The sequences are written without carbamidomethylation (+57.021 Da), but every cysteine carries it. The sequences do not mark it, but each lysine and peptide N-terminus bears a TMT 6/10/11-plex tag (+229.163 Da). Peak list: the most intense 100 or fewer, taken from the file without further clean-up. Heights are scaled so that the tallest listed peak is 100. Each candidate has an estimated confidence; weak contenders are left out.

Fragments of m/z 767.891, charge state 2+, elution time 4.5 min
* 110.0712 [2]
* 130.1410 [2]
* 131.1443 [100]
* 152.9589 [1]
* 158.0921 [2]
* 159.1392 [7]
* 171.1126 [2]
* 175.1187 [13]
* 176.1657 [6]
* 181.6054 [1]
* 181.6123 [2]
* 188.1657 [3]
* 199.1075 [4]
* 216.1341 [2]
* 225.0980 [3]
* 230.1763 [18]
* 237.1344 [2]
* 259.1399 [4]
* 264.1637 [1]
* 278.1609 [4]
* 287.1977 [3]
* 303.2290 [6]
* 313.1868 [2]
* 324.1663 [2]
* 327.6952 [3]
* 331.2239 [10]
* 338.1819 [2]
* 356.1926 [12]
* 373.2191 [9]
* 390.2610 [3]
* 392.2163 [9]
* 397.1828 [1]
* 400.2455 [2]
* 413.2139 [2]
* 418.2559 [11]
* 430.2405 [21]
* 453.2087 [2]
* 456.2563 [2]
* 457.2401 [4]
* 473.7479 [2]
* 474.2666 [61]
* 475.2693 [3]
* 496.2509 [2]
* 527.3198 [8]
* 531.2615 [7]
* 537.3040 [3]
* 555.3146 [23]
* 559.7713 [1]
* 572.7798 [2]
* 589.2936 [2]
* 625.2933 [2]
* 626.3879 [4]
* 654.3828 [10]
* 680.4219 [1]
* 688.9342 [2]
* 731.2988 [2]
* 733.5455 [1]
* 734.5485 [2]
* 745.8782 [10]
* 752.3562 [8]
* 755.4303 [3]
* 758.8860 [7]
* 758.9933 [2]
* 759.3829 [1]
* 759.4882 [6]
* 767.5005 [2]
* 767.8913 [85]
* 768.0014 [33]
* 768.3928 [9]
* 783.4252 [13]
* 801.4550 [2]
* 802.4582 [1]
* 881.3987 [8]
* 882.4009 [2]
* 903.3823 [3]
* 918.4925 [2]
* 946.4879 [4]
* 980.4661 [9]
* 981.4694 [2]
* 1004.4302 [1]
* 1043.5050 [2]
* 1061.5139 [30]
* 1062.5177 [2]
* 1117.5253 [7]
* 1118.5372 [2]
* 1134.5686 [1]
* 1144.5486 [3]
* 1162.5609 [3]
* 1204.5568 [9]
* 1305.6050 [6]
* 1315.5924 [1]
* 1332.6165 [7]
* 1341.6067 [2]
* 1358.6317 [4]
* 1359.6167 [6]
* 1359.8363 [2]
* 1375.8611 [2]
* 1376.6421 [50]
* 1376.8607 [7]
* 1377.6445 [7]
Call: TSHVEYDTPTR, probability 99%
Modified residues: only the fixed ones
Formula: C63[13C]4H104N17[15N]O23
Monoisotopic mass: 1533.7626 Da
Intensity explained: 69%
Organism: Escherichia coli
Observed mass: 1533.767 Da
Order not fixed by the main ion series: P9-T10
Peak annotations: tag reporter at 131.1443, prec 2+ at 767.8913, y4 at 474.2666, b7 at 1061.5139, b3 at 555.3146, y1 at 175.1187, b5 at 783.4252, y3-NH3 at 356.1926, b2 at 418.2559, b1 at 331.2239, b4 at 654.3828, b5 2+ at 392.2163, y10 at 1204.5568, y3 at 373.2191, prec 2+ M+1 at 768.3928, y8 at 980.4661, y7 at 881.3987, a3 at 527.3198, y6 at 752.3562, b7 2+ at 531.2615, prec-H2O 2+ at 758.8860, y9 at 1117.5253, a1 at 303.2290, b6 at 946.4879, a4 at 626.3879, y4-NH3 at 457.2401, y2-NH3 at 259.1399, internal-TP at 199.1075, internal-SH at 225.0980, a2 at 390.2610, b8-H2O at 1144.5486, y4 M+1 at 475.2693, b8 at 1162.5609, b3-H2O at 537.3040, a5 at 755.4303, y9 M+1 at 1118.5372, internal-TP-CO at 171.1126, internal-SHV at 324.1663, a6 at 918.4925, b8-H2O 2+ at 572.7798, y4-H2O at 456.2563, tag reporter at 130.1410, imm(H) at 110.0712, y5 at 589.2936, b2-H2O at 400.2455, b7 M+1 at 1062.5177, b6 2+ at 473.7479, internal-SHVE at 453.2087, internal-HV at 237.1344, b7-H2O at 1043.5050, y1-NH3 at 158.0921, y7 M+1 at 882.4009, y8 M+1 at 981.4694, a8 at 1134.5686, prec-H2O 2+ M+1 at 759.3829

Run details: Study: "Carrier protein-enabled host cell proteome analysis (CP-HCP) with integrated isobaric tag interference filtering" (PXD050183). The sample originates from Escherichia coli. The sample: strain: DH5-alpha; material: cell lysate digest; medium: LB broth. The proteins underwent trypsin digestion. These are HCD spectra acquired on Orbitrap Fusion.